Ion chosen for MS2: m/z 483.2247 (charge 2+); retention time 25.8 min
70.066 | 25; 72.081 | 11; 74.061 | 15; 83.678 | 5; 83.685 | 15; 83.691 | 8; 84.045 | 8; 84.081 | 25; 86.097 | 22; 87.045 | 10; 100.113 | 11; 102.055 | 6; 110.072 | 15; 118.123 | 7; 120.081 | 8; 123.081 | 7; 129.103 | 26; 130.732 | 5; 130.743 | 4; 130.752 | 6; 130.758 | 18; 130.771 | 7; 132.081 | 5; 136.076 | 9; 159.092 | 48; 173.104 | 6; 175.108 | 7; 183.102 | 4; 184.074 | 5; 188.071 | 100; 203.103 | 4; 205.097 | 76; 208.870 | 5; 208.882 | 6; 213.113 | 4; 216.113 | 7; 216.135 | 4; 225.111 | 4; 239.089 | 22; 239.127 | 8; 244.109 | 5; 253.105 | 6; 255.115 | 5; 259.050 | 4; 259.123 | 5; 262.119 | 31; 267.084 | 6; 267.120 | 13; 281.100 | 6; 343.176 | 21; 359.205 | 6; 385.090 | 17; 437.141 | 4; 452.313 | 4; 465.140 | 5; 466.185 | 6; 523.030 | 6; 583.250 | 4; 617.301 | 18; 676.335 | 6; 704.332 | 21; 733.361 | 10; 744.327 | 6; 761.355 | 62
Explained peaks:
74.06 a1
159.09 immonium W
175.11 a2
203.10 b2
205.10 y1
244.11 y2-H2O
262.12 y2
359.21 b3
617.30 b6
676.34 a7
704.33 b7
733.36 a8
744.33 b8-NH3
761.36 b8
Match: TTRSGNSGW [very high]
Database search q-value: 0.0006; Protein: Trinucleotide repeat-containing gene 6C protein (TNRC6C, Q9HCJ0); Observed mass: 964.435 Da; Stretches of unproven order: S4-N6

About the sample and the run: The sample originates from Homo sapiens. Experimental condition: material: leukemic blasts; clinical group: acute myeloid leukemia; extract: MHC class I peptides. The peptides were analyzed without enzymatic digestion. Instrument | Q Exactive HF.